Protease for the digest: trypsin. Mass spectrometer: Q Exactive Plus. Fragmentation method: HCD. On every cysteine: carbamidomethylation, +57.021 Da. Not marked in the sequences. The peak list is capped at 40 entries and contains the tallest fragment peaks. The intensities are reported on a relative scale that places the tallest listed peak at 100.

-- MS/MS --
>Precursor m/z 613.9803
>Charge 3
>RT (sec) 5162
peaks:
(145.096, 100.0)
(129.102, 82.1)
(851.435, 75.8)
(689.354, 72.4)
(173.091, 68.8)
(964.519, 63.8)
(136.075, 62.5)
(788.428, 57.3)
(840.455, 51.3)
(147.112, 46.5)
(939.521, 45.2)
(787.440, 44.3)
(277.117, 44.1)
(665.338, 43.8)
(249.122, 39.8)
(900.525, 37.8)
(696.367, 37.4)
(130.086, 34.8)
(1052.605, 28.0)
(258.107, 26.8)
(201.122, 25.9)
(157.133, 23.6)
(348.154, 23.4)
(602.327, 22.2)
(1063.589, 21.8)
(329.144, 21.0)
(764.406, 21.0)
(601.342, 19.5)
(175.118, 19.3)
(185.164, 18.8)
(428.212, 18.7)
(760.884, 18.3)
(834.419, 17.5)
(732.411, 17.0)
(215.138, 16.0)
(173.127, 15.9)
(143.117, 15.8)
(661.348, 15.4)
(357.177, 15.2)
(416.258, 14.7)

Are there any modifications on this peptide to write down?
Yes, it bears oxidation on M16.

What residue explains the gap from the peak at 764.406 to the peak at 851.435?
Gap: 87.029 | Match: serine (S) | Residue mass: 87.032

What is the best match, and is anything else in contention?
TAFEAADAVISVSAGM[Oxidation]RK
Estimated confidence: confident

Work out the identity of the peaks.
129.102 y(1)-H2O
130.086 y(1)-NH3
145.096 a(2)
147.112 y(1)
173.091 b(2)
258.107 internal AAD
329.144 internal AADA
348.154 internal AFE
357.177 internal ADAV
601.342 y(6)-CH4SO
665.338 y(6)
696.367 y(14)^2
760.884 y(15)^2
764.406 y(7)
787.440 y(8)-CH4SO
834.419 y(16)^2
851.435 y(8)
900.525 y(9)-CH4SO
964.519 y(9)
1063.589 y(10)

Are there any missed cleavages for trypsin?
The peptide has 1, after R17.

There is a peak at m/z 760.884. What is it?
That's y(15)^2 at m/z 760.884, in other words the last 15 residues (EAADAVISVSAGMRK), charge 2+.